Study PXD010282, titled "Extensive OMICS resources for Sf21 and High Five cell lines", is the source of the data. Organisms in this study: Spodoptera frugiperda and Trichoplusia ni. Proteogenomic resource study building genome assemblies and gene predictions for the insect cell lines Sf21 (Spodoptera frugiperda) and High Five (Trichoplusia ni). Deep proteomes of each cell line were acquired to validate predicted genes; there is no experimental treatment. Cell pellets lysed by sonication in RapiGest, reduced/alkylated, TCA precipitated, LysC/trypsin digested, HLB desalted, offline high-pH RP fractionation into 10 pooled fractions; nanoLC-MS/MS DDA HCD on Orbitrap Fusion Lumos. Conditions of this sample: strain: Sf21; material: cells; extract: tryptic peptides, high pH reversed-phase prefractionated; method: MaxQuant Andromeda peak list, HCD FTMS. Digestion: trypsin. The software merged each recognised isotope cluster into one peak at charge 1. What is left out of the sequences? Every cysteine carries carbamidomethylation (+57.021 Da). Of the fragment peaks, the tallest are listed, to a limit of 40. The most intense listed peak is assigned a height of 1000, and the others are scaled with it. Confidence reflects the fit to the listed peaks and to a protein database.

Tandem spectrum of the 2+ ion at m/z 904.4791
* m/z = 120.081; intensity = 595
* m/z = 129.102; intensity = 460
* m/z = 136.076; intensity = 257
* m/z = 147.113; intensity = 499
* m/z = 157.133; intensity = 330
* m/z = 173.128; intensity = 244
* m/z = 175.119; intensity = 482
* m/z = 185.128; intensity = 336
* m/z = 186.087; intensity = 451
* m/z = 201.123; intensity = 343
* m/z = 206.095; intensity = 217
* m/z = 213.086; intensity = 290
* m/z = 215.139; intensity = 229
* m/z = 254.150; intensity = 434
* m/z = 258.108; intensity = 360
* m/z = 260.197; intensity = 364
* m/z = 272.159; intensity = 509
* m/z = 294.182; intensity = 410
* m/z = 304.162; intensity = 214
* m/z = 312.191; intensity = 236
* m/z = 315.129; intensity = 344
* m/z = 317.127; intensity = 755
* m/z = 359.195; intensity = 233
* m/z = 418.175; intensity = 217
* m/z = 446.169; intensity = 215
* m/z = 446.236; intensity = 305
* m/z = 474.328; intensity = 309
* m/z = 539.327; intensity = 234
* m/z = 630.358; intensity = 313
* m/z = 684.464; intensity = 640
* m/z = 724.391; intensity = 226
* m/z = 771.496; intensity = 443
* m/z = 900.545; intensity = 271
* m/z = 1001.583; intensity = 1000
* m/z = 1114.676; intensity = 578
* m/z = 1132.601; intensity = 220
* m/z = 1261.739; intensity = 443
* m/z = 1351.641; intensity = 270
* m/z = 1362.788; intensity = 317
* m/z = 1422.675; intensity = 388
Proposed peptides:
  MGQETFLTESPLTILK [firm, 99%]
Mods: none | Precursor mass error: -0.0 ppm | Bond coverage: 11 of 15 | Measured neutral mass: 1806.944 Da
Labelled peaks:
* m/z = 120.081; intensity = 595; assignment = immonium F
* m/z = 129.102; intensity = 460; assignment = y1-H2O
* m/z = 136.076; intensity = 257; assignment = unassigned
* m/z = 147.113; intensity = 499; assignment = y1
* m/z = 157.133; intensity = 330; assignment = unassigned
* m/z = 173.128; intensity = 244; assignment = unassigned
* m/z = 175.119; intensity = 482; assignment = unassigned
* m/z = 185.128; intensity = 336; assignment = unassigned
* m/z = 186.087; intensity = 451; assignment = internal GQ
* m/z = 201.123; intensity = 343; assignment = unassigned
* m/z = 206.095; intensity = 217; assignment = unassigned
* m/z = 213.086; intensity = 290; assignment = unassigned
* m/z = 215.139; intensity = 229; assignment = internal LT
* m/z = 254.150; intensity = 434; assignment = unassigned
* m/z = 258.108; intensity = 360; assignment = internal QE
* m/z = 260.197; intensity = 364; assignment = y2
* m/z = 272.159; intensity = 509; assignment = unassigned
* m/z = 294.182; intensity = 410; assignment = internal PLT-H2O
* m/z = 304.162; intensity = 214; assignment = unassigned
* m/z = 312.191; intensity = 236; assignment = internal PLT
* m/z = 315.129; intensity = 344; assignment = internal GQE
* m/z = 317.127; intensity = 755; assignment = b3
* m/z = 359.195; intensity = 233; assignment = unassigned
* m/z = 418.175; intensity = 217; assignment = a4
* m/z = 446.169; intensity = 215; assignment = b4
* m/z = 446.236; intensity = 305; assignment = unassigned
* m/z = 474.328; intensity = 309; assignment = y4
* m/z = 539.327; intensity = 234; assignment = unassigned
* m/z = 630.358; intensity = 313; assignment = unassigned
* m/z = 684.464; intensity = 640; assignment = y6
* m/z = 724.391; intensity = 226; assignment = unassigned
* m/z = 771.496; intensity = 443; assignment = y7
* m/z = 900.545; intensity = 271; assignment = y8
* m/z = 1001.583; intensity = 1000; assignment = y9
* m/z = 1114.676; intensity = 578; assignment = y10
* m/z = 1132.601; intensity = 220; assignment = unassigned
* m/z = 1261.739; intensity = 443; assignment = y11
* m/z = 1351.641; intensity = 270; assignment = unassigned
* m/z = 1362.788; intensity = 317; assignment = y12
* m/z = 1422.675; intensity = 388; assignment = unassigned